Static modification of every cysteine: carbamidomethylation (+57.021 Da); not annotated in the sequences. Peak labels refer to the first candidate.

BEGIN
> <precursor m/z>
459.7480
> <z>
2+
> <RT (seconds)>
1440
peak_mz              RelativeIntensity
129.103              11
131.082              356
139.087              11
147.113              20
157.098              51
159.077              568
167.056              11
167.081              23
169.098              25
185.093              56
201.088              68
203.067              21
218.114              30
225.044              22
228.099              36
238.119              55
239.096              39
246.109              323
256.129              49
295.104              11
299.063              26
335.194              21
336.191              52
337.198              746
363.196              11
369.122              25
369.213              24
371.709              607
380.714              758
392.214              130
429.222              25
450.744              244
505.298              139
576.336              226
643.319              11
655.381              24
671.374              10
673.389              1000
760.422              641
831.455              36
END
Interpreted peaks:
| m/z | ion |
|---|---|
| 147.113 | y1 |
| 335.194 | y3 |
| 392.214 | y4 |
| 505.298 | y5 |
| 576.336 | y6 |
| 673.389 | y7 |
| 337.198 | y7 2+ |
| 760.422 | y8 |
| 380.714 | y8 2+ |
| 831.455 | y9 |
| 159.077 | b2 |
| 246.109 | b3 |
| 129.103 | y1-H2O |
| 655.381 | y7-H2O |
| 371.709 | y8-H2O 2+ |
| 228.099 | b3-H2O |
| 131.082 | a2 |
| 218.114 | a3 |
| 450.744 | prec-H2O 2+ |
| 157.098 | internal SP-CO |
| 167.081 | internal SP-H2O |
| 169.098 | internal PA |
| 185.093 | internal SP |
| 238.119 | internal ASP-H2O |
| 256.129 | internal ASP |
| 369.213 | internal SPAL |
Top hit: SASPALGSTK (secure, 99%)
Molecular formula: C38H67N11O15
Theoretical neutral mass: 917.4818 Da
Precursor mass error: -0.4 ppm
Cleavages seen: 8 of 9
Species: Homo sapiens
Order not shown by the fragments: S8-T9

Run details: The sample was sourced from Homo sapiens. Method used for fragmentation: HCD.